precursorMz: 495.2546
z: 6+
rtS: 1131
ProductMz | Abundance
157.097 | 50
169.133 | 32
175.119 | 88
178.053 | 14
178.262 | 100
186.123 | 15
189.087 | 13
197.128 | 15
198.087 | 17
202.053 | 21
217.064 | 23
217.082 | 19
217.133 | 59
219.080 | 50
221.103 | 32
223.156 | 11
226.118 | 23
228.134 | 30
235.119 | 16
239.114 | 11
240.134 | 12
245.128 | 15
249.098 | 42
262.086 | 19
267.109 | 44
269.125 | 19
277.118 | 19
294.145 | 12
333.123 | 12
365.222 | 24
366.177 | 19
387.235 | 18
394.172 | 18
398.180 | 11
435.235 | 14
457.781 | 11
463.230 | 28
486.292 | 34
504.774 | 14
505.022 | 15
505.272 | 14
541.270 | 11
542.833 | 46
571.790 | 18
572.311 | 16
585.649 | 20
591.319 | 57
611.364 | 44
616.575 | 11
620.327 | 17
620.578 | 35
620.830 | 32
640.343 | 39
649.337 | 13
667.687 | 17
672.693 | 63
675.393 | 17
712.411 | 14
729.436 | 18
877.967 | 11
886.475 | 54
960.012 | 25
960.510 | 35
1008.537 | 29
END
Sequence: GVAM[+15.9949]NPVEHPFGGGNHQHIGK[+57.0215]PSTIRR
Est. probability: 80%
Fragment annotation: 175.119 is y1; 729.436 is y6; 365.222 is y6 2+; 457.781 is y7 2+; 486.292 is y8 2+; 542.833 is y9 2+; 611.364 is y10 2+; 675.393 is y11 2+; 572.311 is y15 3+; 886.475 is y16 2+; 591.319 is y16 3+; 960.012 is y17 2+; 640.343 is y17 3+; 1008.537 is y18 2+; 672.693 is y18 3+; 157.097 is b2; 228.134 is b3; 712.411 is y6-NH3; 877.967 is y16-NH3 2+; 333.123 is internal-AM[+15.9949]N; 366.177 is internal-VEH; 463.230 is internal-PVEH; 960.510 is y17 2+ iso1

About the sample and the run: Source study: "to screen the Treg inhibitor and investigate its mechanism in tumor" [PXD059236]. Source organism: Homo sapiens. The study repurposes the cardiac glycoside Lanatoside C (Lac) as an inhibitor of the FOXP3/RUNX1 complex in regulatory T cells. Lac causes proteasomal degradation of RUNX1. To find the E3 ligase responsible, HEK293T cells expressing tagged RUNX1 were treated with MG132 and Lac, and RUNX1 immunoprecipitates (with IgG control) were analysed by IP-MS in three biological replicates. Sample conditions: strain: HEK293T expressing RUNX1-Clu-Myc; genotype: overexpression of RUNX1-Clu-Myc; treatment: MG132 then Lanatoside C; dose: MG132 5 µM; time: MG132 1 h, then Lanatoside C 6 h. Protease: trypsin. Acquisition details: instrument Orbitrap Fusion Lumos, fragmentation HCD.